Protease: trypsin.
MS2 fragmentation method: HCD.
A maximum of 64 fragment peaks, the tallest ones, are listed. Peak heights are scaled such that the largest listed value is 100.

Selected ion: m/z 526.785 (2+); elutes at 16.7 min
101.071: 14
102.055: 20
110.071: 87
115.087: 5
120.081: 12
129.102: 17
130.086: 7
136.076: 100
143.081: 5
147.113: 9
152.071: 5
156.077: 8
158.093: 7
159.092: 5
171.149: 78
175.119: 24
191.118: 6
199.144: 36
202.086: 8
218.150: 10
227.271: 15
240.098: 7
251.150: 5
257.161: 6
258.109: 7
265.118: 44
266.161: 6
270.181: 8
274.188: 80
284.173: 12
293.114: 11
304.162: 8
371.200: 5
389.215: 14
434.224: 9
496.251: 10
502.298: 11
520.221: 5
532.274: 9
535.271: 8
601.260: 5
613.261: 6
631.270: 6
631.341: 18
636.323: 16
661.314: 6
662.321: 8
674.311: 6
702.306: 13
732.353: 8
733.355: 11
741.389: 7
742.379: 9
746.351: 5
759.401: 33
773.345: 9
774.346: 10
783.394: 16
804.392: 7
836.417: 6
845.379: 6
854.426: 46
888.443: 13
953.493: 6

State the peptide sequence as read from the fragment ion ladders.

Precursor m/z 526.785 at 2+ works out to 1051.555 Da neutral mass.

y series | from C-terminus | start H2O + H+ (19.018):
y1 147.113: +128.095 = K
y2 218.150: +71.037 = A
y4 434.224: +216.074 = a gap that fits C + L/I, or D + T, or E + S (order open)
y5 535.271: +101.047 = T
y6 636.323: +101.052 = T
y7 783.394: +147.071 = F
y8 854.426: +71.032 = A
y9 953.493: +99.067 = V
Last y ion to whole peptide (MH+): 99.07 = V

b ladder, starting at 1.007 for a proton, read from the N-terminus:
b2 199.144: +198.137 = possibly V + V
b3 270.181: +71.037 = A

Sequence with mass gaps: VVAFTT[gap 216.074]AK.

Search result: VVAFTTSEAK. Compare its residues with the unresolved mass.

216.074: SE, 216.075 by calculation
The peptide's calculated mass is 1051.555 Da.

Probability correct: 0.99
Interpreted peaks: 147.11 [y1] | 218.15 [y2] | 434.22 [y4] | 535.27 [y5] | 636.32 [y6] | 783.39 [y7] | 854.43 [y8] | 953.49 [y9] | 199.14 [b2] | 270.18 [b3] | 129.10 [y1-H2O] | 130.09 [y1-NH3] | 836.42 [y8-H2O] | 888.44 [b9-H2O] | 171.15 [a2] | 102.06 [Imm-E] | 120.08 [Imm-F]